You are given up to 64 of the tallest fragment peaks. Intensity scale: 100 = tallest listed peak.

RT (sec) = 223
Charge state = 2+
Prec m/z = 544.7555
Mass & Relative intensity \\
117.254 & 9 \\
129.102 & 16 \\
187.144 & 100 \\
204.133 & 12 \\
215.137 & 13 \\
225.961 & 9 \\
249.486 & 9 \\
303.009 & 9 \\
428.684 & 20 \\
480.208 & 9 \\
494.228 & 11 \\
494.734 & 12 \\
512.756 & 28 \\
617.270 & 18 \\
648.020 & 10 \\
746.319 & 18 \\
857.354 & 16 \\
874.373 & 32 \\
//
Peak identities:
129.102  y1-H2O
187.144  a2
204.133  y2
215.137  b2
428.684  y7-H2O(2+)
480.208  y4
494.228  y8(2+)
494.734  y8(2+) isotope
512.756  p-CH4SO(2+)
617.270  y5
746.319  y6
857.354  y7-NH3
874.373  y7
Interpretation: TLQEHM[+15.9949]EGK
Chance of being right: 99%
Formula: C44H73N13O17S | Calculated mass: 1087.4968 Da | Mass error: -0.3 ppm | Explained intensity: 87% | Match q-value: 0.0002 | Order taken from the database: M6-E7, G8-K9

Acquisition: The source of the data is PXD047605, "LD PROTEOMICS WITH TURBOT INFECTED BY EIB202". The sample material stems from Scophthalmus maximus. Proteins were digested with trypsin. Acquisition: HCD on Q Exactive HF.